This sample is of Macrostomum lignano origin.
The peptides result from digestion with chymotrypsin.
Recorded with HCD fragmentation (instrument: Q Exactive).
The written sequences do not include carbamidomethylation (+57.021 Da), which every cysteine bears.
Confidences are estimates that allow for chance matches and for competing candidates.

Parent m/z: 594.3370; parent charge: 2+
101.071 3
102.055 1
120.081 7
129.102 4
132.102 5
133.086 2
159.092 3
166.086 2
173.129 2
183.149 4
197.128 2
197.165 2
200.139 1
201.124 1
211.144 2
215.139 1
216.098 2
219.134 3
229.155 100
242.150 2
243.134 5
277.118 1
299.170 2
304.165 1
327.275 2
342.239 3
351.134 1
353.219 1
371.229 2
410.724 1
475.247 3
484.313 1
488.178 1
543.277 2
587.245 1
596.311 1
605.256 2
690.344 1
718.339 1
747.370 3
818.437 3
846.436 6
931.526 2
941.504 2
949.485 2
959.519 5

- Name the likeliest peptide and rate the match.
  - KLEGDFGVLPL (0.99)

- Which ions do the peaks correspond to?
  102.055,E immonium
120.081,F immonium
132.102,y1
211.144,y2-H2O
215.139,internal-LE-CO
229.155,y2
243.134,internal-LE
304.165,internal-FGV
342.239,y3
353.219,b3-H2O
371.229,b3
543.277,b5
690.344,b6
747.370,b7
818.437,a8
846.436,b8
931.526,a9
941.504,b9-H2O
959.519,b9

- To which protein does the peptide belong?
  Receptor protein-tyrosine kinase (A0A1I8GUD0), residues 2643 to 2653 (other genes whose proteins hold it: 3).

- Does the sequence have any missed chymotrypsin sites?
  2 left uncut: after L2 and F6.